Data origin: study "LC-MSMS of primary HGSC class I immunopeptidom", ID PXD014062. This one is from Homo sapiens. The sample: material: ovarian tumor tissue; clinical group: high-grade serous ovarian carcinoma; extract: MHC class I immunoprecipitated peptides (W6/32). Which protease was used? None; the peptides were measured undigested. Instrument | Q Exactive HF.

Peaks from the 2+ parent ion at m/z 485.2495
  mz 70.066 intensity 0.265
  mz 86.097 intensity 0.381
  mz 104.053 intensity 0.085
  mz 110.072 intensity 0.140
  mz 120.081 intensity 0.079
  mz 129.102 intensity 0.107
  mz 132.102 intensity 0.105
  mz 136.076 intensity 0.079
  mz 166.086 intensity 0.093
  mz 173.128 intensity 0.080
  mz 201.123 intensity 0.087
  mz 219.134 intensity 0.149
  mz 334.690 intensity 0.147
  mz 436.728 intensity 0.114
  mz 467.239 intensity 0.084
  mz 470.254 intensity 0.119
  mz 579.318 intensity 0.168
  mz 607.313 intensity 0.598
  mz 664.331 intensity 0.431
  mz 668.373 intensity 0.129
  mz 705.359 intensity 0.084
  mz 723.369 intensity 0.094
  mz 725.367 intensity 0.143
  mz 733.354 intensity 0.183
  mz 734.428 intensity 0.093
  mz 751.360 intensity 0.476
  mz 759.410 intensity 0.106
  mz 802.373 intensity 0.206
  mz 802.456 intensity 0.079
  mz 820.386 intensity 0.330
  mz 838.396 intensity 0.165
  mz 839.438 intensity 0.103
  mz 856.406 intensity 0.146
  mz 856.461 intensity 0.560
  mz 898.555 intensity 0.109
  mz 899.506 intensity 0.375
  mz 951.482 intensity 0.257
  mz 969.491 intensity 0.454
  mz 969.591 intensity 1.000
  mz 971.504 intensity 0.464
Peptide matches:
- RPCLHGSSL (near certain, 99%)
Modifications: none; Elemental formula: C40H68N14O12S; Monoisotopic mass: 968.4862 Da; Matched intensity: 47%; Measured neutral mass: 968.484 Da; Residues whose order the peaks leave open: R1-L4
What each peak is: b5 = 607.313 | b7 = 751.360 | precursor = 969.491 | b6 = 664.331 | immonium L/I = 86.097 | b8-H2O = 820.386 | immonium P = 70.066 | b7-H2O = 733.354 | a5 = 579.318 | b8 = 838.396 | y2 = 219.134 | immonium H = 110.072 | b4 = 470.254 | y1 = 132.102 | a7 = 723.369 | y2-H2O = 201.123